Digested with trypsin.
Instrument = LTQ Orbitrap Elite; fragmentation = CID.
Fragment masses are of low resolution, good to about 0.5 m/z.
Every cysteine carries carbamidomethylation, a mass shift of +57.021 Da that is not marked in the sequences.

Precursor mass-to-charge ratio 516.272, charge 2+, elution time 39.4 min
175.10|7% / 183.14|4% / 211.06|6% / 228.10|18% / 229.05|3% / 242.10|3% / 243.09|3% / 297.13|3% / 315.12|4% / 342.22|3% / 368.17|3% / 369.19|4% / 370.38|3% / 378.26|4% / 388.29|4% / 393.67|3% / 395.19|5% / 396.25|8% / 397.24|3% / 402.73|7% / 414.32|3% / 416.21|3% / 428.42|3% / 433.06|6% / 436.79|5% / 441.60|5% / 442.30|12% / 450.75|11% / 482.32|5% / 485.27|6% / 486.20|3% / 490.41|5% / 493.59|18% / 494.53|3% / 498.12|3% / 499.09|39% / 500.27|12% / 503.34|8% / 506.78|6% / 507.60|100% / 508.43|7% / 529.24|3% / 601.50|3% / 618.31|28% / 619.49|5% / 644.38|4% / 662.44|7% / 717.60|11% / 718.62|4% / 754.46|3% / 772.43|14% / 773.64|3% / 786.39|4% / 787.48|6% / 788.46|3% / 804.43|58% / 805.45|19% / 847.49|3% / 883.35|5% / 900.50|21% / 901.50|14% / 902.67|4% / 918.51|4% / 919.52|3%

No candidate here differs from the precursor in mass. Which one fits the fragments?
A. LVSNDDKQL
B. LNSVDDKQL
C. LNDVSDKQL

B. Looking at matched b and y ions, we get 10 for A, 15 for B and 12 for C.

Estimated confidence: 0.99
Fragment matches:
388.29: y3
503.34: y4
618.31: y5
717.60: y6
804.43: y7
918.51: y8
228.10: b2
315.12: b3
414.32: b4
529.24: b5
644.38: b6
772.43: b7
900.50: b8
485.27: y4-H2O
786.39: y7-H2O
787.48: y7-NH3
211.06: b2-NH3
297.13: b3-H2O
396.25: b4-H2O
754.46: b7-H2O
883.35: b8-NH3
450.75: b8 2+ or y8-H2O 2+
507.60: parent-H2O 2+
619.49: y5 isotope
718.62: y6 isotope
788.46: y7-NH3 isotope
805.45: y7 isotope
919.52: y8 isotope